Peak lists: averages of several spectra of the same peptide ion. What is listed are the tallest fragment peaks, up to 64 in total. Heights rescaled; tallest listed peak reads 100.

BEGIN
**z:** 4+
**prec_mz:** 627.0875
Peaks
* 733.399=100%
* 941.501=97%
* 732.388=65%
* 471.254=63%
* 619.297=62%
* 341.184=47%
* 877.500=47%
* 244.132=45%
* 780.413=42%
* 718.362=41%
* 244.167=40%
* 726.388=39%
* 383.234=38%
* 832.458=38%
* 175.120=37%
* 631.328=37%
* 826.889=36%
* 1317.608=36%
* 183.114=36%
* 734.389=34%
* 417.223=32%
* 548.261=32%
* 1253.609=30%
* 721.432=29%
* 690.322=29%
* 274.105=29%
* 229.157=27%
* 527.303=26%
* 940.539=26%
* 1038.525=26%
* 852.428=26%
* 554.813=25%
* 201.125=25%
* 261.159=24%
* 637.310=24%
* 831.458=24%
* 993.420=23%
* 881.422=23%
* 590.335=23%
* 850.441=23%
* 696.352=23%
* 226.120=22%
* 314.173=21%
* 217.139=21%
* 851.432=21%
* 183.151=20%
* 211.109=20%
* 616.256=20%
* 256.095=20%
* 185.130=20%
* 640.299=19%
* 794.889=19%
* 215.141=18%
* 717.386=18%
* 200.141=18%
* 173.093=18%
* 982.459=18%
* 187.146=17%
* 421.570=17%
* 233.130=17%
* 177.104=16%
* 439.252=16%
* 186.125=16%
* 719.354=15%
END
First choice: EAIKRAEAAPAATGGGIPGM(ox)LPWPK
How sure: fairly confident, 90%
Monoisotopic mass: 2504.3210 Da | Explained intensity: 29% | Taxon: Escherichia coli
Matched peaks: 244.167 = y2 | 527.303 = y4 | 941.501 = y8 | 471.254 = y8 2+ | 314.173 = b3 | 554.813 = b11 2+ | 590.335 = b12 2+ | 726.388 = b16 2+ | 831.458 = b18 2+ | 877.500 = y8-CH4SO | 439.252 = y8-CH4SO 2+ | 717.386 = b16-H2O 2+ | 173.093 = a2 | 226.120 = int. AAT-H2O | 244.132 = int. AAT | 341.184 = int. PAAT

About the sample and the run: Organism: Escherichia coli. The data were collected using HCD fragmentation.